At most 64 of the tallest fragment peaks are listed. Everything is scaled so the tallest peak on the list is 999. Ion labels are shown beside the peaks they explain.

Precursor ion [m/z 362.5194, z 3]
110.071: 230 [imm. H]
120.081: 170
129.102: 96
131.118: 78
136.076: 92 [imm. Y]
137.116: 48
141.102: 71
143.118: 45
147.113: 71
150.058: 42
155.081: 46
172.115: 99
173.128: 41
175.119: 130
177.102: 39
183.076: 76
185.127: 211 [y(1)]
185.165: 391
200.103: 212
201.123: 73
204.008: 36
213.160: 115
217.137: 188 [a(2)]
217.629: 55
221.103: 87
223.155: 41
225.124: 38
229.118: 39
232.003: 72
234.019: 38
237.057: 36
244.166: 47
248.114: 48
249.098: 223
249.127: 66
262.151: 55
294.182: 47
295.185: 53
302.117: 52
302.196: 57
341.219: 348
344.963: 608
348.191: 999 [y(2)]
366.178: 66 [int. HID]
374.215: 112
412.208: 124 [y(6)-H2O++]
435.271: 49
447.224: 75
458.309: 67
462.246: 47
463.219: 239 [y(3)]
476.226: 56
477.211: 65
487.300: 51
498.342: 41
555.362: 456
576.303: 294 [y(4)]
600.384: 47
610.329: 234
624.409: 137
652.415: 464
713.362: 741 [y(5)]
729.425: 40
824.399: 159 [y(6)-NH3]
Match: MLQHIDYR[Label:13C(6)15N(4)], 99%
Share of listed intensity explained: 36%
Cleavages seen: 5 of 7
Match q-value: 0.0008

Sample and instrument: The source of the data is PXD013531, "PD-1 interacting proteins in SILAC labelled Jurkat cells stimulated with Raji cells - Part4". In terms of species, the sample is from Homo sapiens. The study identifies proteins that interact with PD-1 in Jurkat T cells expressing Twin-Strep-tagged PD-1 after contact with SILAC heavy-labelled Raji B cells, expressing or lacking PD-L1, that present the superantigen SEE. Cells were analysed before stimulation and after 2 min of stimulation, in three independent replicates. The sample: strain: Jurkat T cells with heavy-labelled Raji B cells; material: PD-1-OST affinity-purified complexes from cell lysate; extract: Strep-Tactin affinity purification. Digestion was done with trypsin. MS/MS acquired on Orbitrap Fusion Lumos. These are deconvoluted peaks, so an ion of higher charge, the precursor included, can appear at its 1+ m/z.